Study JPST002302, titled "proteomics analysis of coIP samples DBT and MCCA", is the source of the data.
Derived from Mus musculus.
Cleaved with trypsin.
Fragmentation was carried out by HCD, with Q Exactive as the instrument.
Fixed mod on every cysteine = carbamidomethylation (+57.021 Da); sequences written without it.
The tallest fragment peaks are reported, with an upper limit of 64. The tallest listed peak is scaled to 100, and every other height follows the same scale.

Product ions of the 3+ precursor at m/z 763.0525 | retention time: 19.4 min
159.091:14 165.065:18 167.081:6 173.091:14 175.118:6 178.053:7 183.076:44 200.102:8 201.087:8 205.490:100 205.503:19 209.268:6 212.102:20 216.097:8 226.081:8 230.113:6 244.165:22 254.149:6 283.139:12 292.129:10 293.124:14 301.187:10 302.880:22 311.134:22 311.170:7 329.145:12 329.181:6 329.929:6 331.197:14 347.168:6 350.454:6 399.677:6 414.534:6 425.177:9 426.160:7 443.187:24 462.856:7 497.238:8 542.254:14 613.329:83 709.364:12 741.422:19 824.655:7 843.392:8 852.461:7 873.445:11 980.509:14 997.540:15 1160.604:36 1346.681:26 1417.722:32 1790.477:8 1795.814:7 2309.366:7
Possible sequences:
* (ac)-ASQNVGTAVAWYQQKPGQSPK [0.85]
PTMs: acetylation on the N-terminus; Elemental formula: C101H155N29O32; Intensity explained: 62%; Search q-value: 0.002; From protein: Immunoglobulin kappa variable 6-13 (Igkv6-13, A0A0G2JGY3); Protein positions: 49-69; Organism: Mus musculus; Measured neutral mass: 2286.136 Da
Peak annotations:
* 613.329 = y6
* 183.076 = b2-18
* 1160.604 = y10
* 1417.722 = y12
* 1346.681 = y11
* 443.187 = b4
* 244.165 = y2
* 311.134 = b3-18
* 212.102 = int(GTA-18)
* 741.422 = y7
* 997.540 = y9
* 159.091 = imm. W
* 173.091 = a2
* 980.509 = y9-17
* 542.254 = b5
* 331.197 = y3
* 329.145 = b3
* 283.139 = int(PGQ)
* 709.364 = y12^2+
* 873.445 = y16^2+
* 292.129 = int(YQ)
* 425.177 = b4-18
* 201.087 = b2
* 216.097 = int(SQ)
* 426.160 = b4-17
* 852.461 = y8-17
* 329.181 = int(VGTA)
* 230.113 = int(GTA)